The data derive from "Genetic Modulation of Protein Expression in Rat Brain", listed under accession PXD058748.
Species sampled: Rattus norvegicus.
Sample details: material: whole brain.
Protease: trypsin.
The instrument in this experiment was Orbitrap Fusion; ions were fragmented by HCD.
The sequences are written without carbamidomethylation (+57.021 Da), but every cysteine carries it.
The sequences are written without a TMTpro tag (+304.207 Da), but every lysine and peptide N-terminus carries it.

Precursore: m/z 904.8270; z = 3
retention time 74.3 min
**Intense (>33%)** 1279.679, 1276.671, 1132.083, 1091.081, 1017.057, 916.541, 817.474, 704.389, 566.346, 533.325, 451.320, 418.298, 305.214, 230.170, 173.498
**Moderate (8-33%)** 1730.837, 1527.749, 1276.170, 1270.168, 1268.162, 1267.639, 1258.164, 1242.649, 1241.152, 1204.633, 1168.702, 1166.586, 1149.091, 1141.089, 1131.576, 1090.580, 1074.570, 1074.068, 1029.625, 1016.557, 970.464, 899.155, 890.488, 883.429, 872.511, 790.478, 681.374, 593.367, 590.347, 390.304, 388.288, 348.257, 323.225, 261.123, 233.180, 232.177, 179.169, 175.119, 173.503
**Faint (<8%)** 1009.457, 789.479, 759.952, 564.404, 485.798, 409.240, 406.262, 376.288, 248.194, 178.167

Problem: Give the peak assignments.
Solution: 261.123 (int PY), 305.214 (intact tag), 390.304 (a1), 418.298 (b1), 451.320 (y1), 533.325 (b2), 566.346 (y2), 590.347 (b3), 593.367 (b8^2), 681.374 (y3), 704.389 (b4), 789.479 (a5), 817.474 (b5), 883.429 (y5), 899.155 (p-17^3), 916.541 (b6), 970.464 (y6), 1016.557 (b16^2), 1017.057 (b16^2 13C), 1029.625 (b7), 1074.068 (b17^2), 1074.570 (b17^2 13C), 1090.580 (y17^2), 1091.081 (y17^2 13C), 1131.576 (b18^2), 1166.586 (y8), 1168.702 (b8-17), 1267.639 (y9), 1527.749 (y11)

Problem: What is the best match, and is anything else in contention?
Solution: IDGNLVIRPYTPVSSDDDK
Confidence: 0.99

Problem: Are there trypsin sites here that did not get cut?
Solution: No missed cleavages.

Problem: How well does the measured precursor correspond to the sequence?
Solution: Calculation gives m/z 904.8282, hence an error of -1.3 ppm.